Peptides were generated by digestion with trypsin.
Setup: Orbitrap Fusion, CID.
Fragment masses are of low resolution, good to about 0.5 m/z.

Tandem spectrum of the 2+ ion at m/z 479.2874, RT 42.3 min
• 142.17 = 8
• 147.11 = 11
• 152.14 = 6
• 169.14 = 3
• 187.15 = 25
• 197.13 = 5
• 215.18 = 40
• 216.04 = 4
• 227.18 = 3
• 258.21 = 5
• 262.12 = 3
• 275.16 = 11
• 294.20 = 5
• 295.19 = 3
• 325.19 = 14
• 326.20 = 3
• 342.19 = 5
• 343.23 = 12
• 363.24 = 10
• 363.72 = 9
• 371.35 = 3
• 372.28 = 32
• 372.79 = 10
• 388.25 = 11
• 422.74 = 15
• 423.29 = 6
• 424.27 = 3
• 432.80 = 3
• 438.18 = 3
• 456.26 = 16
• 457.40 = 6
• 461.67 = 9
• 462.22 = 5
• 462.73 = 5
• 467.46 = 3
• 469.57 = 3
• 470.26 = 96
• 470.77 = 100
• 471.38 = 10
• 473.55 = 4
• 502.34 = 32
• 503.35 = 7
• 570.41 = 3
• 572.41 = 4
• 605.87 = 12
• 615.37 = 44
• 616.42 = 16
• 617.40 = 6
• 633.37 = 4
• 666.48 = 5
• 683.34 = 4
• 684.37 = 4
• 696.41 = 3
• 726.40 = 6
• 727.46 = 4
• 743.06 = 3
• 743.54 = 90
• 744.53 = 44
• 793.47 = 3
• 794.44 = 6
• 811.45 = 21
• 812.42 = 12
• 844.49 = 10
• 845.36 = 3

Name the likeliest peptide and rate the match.
LTQLNIQK
Est. probability: 98%

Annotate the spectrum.
y1 +K (147.11), y2 +Q (275.16), y3 +I (388.25), y4 +N (502.34), y5 +L (615.37), y6 +Q (743.54), y6^2 (372.28), y7 +T (844.49), y7^2 (422.74), b2 +LT (215.18), b3 +Q (343.23), b4 +L (456.26), b5 +N (570.41), b6 +I (683.34), b7 +Q (811.45), y2-NH3 (258.21), y6-NH3 (726.40), b2-H2O (197.13), b3-H2O (325.19), b4-H2O (438.18), b6-NH3 (666.48), b7-H2O (793.47), b7-NH3 (794.44), a2 (187.15), precursor-H2O^2 (470.77), b4 M+1 (457.40), y4 M+1 (503.35), y5 M+1 (616.42), y6 M+1 (744.53), b7 M+1 (812.42), y7 M+1 (845.36)

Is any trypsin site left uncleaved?
Missed sites: 0.

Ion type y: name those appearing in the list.
y1, y2, y3, y4, y5, y6 and y7.

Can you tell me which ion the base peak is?
The peak at m/z 470.77 comes from precursor-H2O^2, that is, the whole peptide after loss of water.